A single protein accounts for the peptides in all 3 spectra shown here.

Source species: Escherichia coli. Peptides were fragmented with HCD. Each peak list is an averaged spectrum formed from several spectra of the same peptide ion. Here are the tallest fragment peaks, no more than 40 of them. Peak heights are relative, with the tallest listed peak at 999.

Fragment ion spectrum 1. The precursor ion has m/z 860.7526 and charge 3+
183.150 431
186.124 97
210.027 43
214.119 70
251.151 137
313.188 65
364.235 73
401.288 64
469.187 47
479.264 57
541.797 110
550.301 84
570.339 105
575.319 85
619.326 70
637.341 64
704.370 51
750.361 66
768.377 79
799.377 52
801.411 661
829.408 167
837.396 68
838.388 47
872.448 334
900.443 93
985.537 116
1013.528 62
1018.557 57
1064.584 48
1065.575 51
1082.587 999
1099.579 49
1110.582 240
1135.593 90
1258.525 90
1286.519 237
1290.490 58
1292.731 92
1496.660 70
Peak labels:
- 251.151: b(2)
- 364.235: b(3)
- 479.264: b(4)
- 541.797: y(10)²⁺
- 550.301: b(5)
- 575.319: y(5)
- 619.326: b(6)-H2O
- 637.341: b(6)
- 704.370: y(6)
- 801.411: y(7)
- 872.448: y(8)
- 985.537: y(9)
- 1064.584: y(10)-H2O
- 1065.575: y(10)-NH3
- 1082.587: y(10)
- 1292.731: y(12)
Rank 1: IHLDASM[+15.9949]S[+14.0157]C[+57.0215]AGDPIPLAPETVAER
Confidence in the match: 0.98
Also possible: none

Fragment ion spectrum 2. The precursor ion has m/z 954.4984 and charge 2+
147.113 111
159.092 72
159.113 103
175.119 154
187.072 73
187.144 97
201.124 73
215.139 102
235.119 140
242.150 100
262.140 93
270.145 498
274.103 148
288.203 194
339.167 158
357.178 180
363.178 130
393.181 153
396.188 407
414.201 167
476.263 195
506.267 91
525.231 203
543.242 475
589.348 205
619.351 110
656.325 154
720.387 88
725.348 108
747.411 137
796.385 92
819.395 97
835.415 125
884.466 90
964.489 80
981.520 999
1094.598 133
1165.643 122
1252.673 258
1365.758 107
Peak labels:
- 147.113: y(1)
- 187.072: int(GE)
- 201.124: int(LS)
- 235.119: int(PH)
- 242.150: a(2)
- 262.140: y(2)
- 270.145: b(2)
- 274.103: int(SGE)
- 339.167: b(3)-H2O
- 357.178: b(3)
- 363.178: int(PHQ)
- 393.181: y(3)
- 396.188: b(4)-H2O
- 414.201: b(4)
- 476.263: int(IPHQ)
- 506.267: y(4)
- 525.231: b(5)-H2O
- 543.242: b(5)
- 589.348: int(PHQLI)
- 619.351: y(5)
- 656.325: b(6)
- 720.387: int(PHQLIM)
- 725.348: b(7)-H2O
- 747.411: y(6)
- 796.385: b(8)-H2O
- 884.466: y(7)
- 964.489: y(8)-NH3
- 981.520: y(8)
- 1094.598: y(9)
- 1165.643: y(10)
- 1252.673: y(11)
- 1365.758: y(12)
Rank 1: [+27.9949]-IQSGELSAIPHQLIMDK
Confidence in the match: 0.98
Also possible: none

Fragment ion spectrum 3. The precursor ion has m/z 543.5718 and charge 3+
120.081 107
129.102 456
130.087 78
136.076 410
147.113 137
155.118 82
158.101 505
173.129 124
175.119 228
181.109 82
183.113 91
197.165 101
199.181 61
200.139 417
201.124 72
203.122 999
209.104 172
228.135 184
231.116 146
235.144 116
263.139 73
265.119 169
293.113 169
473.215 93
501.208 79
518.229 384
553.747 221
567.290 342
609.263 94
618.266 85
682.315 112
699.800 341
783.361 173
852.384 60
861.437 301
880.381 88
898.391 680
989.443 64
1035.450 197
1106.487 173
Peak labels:
- 136.076: imm(Y)
- 175.119: y(1)
- 181.109: int(AH-CO)
- 203.122: a(2)
- 209.104: int(AH)
- 231.116: b(2)
- 235.144: int(VY-CO)
- 263.139: int(VY)
- 265.119: int(YE-CO)
- 293.113: int(YE)
- 501.208: int(YEAH)
- 518.229: y(8)²⁺
- 553.747: y(9)²⁺
- 567.290: y(4)
- 609.263: y(10)-H2O²⁺
- 618.266: y(10)²⁺
- 682.315: y(5)
- 699.800: y(11)²⁺
- 783.361: y(6)
- 880.381: y(7)-H2O
- 898.391: y(7)
- 1035.450: y(8)
- 1106.487: y(9)
Rank 1: MVYEAHS[+27.9949]TDYQTR
Confidence in the match: 0.98
Also possible: none

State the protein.
D-tagatose-1,6-bisphosphate aldolase subunit GatZ (gatZ, P0C8J8).

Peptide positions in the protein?
IHLDASMSCAGDPIPLAPETVAER (121-144), MVYEAHSTDYQTR (252-264), IQSGELSAIPHQLIMDK (390-406).

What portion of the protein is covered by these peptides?
Of 420 residues, they cover 54 (13%).